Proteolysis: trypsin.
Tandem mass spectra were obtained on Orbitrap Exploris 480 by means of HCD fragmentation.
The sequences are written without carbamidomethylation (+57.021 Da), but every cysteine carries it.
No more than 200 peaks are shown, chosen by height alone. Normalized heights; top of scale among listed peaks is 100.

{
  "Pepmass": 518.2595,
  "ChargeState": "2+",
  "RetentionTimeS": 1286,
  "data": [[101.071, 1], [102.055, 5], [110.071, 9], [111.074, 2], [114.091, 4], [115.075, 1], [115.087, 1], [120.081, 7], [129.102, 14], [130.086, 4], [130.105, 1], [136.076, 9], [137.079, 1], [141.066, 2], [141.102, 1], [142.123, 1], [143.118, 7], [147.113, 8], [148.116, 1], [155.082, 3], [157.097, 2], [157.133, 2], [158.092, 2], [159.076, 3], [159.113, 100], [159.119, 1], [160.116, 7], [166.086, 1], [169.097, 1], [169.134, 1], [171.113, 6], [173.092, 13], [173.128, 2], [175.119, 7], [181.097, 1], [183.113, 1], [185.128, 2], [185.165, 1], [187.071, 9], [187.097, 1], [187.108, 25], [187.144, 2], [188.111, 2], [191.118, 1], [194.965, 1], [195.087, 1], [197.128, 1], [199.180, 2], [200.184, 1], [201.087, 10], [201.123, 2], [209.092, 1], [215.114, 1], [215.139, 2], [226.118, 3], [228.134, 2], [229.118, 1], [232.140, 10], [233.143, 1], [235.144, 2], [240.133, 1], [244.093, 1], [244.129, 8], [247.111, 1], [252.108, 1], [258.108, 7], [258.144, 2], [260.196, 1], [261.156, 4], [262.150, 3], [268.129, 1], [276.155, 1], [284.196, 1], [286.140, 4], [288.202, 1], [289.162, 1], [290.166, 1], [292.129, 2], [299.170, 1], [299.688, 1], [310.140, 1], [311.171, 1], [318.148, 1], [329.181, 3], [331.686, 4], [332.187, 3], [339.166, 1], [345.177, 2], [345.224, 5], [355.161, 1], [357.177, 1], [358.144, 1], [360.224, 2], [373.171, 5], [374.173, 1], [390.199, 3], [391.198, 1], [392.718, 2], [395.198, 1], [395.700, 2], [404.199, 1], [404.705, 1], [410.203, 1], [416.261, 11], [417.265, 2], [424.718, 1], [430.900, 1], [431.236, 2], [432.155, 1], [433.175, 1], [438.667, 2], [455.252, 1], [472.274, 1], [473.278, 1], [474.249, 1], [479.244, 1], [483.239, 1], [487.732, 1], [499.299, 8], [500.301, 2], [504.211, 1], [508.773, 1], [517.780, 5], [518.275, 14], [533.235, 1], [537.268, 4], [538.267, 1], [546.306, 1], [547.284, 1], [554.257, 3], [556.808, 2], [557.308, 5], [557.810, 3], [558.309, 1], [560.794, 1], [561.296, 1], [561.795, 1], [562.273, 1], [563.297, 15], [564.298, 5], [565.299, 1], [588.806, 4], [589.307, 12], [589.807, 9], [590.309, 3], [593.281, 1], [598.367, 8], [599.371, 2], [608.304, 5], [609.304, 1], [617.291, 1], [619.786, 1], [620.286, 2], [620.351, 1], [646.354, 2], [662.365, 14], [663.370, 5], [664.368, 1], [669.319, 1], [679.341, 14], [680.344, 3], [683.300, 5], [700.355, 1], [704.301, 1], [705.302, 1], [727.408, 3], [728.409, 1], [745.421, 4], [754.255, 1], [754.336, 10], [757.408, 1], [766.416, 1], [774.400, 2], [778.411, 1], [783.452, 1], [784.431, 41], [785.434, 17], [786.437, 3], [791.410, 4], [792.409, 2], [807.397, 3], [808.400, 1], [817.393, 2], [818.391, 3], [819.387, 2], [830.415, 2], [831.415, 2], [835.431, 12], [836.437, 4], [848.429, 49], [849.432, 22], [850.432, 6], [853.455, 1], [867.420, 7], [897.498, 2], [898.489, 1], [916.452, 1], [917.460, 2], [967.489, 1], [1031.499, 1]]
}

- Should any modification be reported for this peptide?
  No modification to report.

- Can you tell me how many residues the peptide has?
  Peptide length = 10 residues.

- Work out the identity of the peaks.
  - 147.113: y1
- 276.155: y2
- 390.199: y3
- 537.268: y4
- 608.304: y5
- 679.341: y6
- 778.411: y7
- 835.431: y8
- 201.087: b2
- 258.108: b3
- 357.177: b4
- 129.102: y1-H2O
- 130.086: y1-NH3
- 258.144: y2-H2O
- 373.171: y3-NH3
- 339.166: b4-H2O
- 410.203: b5-H2O
- 173.092: a2
- 329.181: a4
- 102.055: imm(E)
- 120.081: imm(F)
- 130.105: y1-H2O iso1
- 148.116: y1 iso1
- 374.173: y3-NH3 iso1
- 391.198: y3 iso1
- 538.267: y4 iso1
- 609.304: y5 iso1
- 680.344: y6 iso1
- 836.437: y8 iso1

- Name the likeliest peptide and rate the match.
  AEGVAAFNEK [0.99]

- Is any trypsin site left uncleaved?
  It has none.